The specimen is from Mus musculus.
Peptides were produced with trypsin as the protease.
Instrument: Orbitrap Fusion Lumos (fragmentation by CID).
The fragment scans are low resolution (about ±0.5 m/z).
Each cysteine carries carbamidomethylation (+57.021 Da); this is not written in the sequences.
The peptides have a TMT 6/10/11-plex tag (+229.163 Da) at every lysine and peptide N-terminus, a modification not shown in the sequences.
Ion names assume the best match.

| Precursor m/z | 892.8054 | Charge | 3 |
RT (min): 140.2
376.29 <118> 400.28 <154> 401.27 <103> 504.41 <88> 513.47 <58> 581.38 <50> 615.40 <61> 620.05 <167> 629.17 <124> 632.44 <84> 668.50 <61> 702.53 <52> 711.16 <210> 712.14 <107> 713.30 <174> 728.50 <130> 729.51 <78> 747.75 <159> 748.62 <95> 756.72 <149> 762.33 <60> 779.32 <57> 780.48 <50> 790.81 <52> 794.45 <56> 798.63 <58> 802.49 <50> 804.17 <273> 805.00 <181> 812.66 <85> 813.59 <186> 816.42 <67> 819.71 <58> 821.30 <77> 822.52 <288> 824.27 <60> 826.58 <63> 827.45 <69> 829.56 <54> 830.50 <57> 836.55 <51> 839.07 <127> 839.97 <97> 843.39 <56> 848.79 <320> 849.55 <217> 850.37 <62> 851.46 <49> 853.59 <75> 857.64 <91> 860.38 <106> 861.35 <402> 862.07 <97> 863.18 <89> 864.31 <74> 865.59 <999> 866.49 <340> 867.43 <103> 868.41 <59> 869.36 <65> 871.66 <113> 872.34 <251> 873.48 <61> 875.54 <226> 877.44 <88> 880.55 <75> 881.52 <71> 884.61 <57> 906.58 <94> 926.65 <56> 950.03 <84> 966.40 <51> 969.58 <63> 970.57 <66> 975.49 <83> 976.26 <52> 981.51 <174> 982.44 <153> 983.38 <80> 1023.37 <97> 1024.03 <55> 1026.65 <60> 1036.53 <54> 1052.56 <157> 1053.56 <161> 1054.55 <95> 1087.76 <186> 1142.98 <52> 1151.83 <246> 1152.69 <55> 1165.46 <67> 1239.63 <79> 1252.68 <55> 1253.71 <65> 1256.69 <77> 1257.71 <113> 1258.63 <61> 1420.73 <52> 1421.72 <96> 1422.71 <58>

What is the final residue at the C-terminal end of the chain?
Lysine (K).

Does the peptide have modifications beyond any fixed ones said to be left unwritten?
Yes. Reportable: oxidation on M18.

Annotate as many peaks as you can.
376.29 [y1 +K], 504.41 [y2 +Q], 632.44 [y3 +Q], 779.32 [y4 +M(+15.99)], 981.51 [y6 +DS], 1052.56 [y7 +A], 1252.68 [y9 +SL], 1420.73 [y11 +PA], 711.16 [y11^2], 826.58 [y14^2 +SGS], 975.49 [y17^2 +PTV], 581.38 [b3 +LTH], 728.50 [b4 +F], 1256.69 [b10], 629.17 [b10^2], 713.30 [b12^2 +PA], 756.72 [b13^2 +S], 848.79 [b15^2 +LA], 1023.37 [b18^2 +DSM(+15.99)], 615.40 [y3-NH3], 620.05 [b10-H2O^2], 804.17 [b14-H2O^2], 729.51 [b4 M+1]

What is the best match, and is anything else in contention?
LTHFPTVSGSPASLADSM(+15.99)QQK
Confidence: almost certain, 99%

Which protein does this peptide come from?
Histocompatibility 13 (H13, A3KGR9), residues 317 to 337; it is shared, with other genes numbering 1.

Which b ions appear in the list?
b3, b4, b10, b12, b13, b15 and b18.

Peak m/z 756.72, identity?
mz=756.72; ion=b13^2; description=the first 13 residues (LTHFPTVSGSPAS), charge 2+

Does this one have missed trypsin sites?
None present.